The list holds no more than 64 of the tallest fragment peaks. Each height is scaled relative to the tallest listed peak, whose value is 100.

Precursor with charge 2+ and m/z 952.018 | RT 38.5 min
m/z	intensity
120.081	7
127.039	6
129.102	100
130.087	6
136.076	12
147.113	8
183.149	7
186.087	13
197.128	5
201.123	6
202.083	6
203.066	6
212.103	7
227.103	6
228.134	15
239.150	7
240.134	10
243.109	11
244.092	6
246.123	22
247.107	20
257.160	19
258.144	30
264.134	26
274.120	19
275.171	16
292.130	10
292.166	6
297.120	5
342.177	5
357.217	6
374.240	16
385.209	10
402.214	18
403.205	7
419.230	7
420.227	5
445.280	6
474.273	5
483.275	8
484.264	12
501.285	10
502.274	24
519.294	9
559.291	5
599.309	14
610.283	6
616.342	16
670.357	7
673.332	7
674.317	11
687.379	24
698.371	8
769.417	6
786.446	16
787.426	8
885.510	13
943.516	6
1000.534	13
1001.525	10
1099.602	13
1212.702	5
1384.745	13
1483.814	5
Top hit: QYKVGDIVDVVANGAVQK - 0.99
Modifications: none | Elemental formula: C84H139N23O27 | Explained intensity: 75% | Bond coverage: 14 of 17 | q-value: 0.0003 | Neutral mass: 1902.021 Da
Marked peaks: 129.102 [y1-H2O], 130.087 [y1-NH3], 136.076 [immonium Y], 147.113 [y1], 186.087 [int AN], 228.134 [int VQ], 243.109 [int ANG], 257.160 [y2-H2O], 258.144 [y2-NH3], 264.134 [a2], 274.120 [b2-H2O], 275.171 [y2], 292.130 [b2], 292.166 [int YK], 342.177 [int VANG], 357.217 [y3-NH3], 374.240 [y3], 385.209 [int VGDI], 402.214 [b3-H2O], 403.205 [b3-NH3], 420.227 [b3], 445.280 [y4], 501.285 [b4-H2O], 502.274 [b4-NH3], 519.294 [b4], 559.291 [b10^2], 599.309 [y6-NH3], 616.342 [y6], 670.357 [y7-NH3], 673.332 [b6-H2O], 674.317 [b6-NH3], 687.379 [y7], 769.417 [y8-NH3], 786.446 [y8], 885.510 [y9], 943.516 [p-NH3^2], 1000.534 [y10], 1099.602 [y11], 1212.702 [y12], 1384.745 [y14], 1483.814 [y15]

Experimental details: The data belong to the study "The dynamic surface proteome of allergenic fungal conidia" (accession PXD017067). Experimental condition: organism: Alternaria alternata; material: resting conidia. The sample was digested using trypsin. The peptides were measured on Q Exactive.